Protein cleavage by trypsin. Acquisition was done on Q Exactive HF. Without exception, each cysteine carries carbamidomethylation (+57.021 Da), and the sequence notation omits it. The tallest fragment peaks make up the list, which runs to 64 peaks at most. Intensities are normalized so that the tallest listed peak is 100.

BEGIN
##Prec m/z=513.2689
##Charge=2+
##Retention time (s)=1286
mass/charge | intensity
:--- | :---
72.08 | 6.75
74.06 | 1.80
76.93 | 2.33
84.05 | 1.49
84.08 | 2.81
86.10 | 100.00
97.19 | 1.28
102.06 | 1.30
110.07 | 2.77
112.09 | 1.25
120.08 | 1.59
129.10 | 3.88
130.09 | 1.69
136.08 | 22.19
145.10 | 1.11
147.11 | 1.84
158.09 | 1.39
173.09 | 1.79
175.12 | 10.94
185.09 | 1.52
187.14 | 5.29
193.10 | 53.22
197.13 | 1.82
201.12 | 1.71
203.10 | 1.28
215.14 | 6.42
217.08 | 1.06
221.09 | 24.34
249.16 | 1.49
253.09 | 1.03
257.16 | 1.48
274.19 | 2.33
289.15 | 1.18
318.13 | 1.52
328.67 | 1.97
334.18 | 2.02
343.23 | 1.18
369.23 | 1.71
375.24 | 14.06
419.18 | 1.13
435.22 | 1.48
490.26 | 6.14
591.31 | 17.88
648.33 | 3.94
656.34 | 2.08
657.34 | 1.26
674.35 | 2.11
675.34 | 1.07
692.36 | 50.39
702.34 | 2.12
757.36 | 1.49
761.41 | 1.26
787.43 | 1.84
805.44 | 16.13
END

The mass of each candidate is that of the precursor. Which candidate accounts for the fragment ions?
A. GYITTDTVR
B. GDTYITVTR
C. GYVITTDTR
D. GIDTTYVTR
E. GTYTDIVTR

A - GYITTDTVR.

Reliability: confident, 99%
Explained peaks: 72.08 [Imm-V]; 74.06 [Imm-T]; 86.10 [Imm-L/I]; 112.09 [Imm-R-NH3]; 136.08 [Imm-Y]; 158.09 [y1-NH3]; 175.12 [y1]; 185.09 [internal TT-H2O]; 187.14 [internal IT-CO]; 193.10 [a2]; 197.13 [internal IT-H2O]; 201.12 [internal TV]; 203.10 [internal TT]; 215.14 [internal IT]; 217.08 [internal TD]; 221.09 [b2]; 257.16 [y2-NH3]; 274.19 [y2]; 318.13 [internal TTD]; 334.18 [b3]; 375.24 [y3]; 419.18 [internal TTDT]; 435.22 [b4]; 490.26 [y4]; 591.31 [y5]; 674.35 [y6-H2O]; 675.34 [y6-NH3]; 692.36 [y6]; 787.43 [y7-H2O]; 805.44 [y7]